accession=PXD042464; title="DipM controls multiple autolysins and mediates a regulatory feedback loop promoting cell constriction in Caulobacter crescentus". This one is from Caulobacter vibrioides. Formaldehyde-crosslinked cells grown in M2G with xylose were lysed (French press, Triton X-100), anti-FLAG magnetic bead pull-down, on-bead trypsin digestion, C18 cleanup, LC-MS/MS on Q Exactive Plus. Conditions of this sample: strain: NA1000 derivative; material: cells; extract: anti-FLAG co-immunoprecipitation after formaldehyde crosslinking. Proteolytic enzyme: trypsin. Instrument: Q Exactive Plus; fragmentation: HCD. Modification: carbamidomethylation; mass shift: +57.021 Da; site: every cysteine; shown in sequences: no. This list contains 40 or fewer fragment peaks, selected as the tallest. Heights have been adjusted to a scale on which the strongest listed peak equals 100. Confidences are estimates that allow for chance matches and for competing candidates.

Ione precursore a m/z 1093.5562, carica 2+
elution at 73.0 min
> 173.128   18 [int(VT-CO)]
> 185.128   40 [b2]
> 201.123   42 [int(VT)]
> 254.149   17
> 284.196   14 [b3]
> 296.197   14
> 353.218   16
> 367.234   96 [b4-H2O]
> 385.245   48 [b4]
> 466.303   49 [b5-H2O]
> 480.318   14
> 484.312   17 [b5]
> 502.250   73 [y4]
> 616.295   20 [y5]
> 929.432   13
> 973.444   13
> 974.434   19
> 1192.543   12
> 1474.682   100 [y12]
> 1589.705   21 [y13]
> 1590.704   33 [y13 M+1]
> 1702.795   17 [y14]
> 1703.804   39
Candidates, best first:
1. LAVTVIDPWFDEALNPEEK: 0.90
PTMs: none; Chemical formula: C101H152N22O32; Theoretical neutral mass: 2185.0943 Da; Error: +1.6 ppm; Taxon: Caulobacter vibrioides; Observed mass: 2185.098 Da; Order not shown by the fragments: L1-A2, P8-L14, P16-K19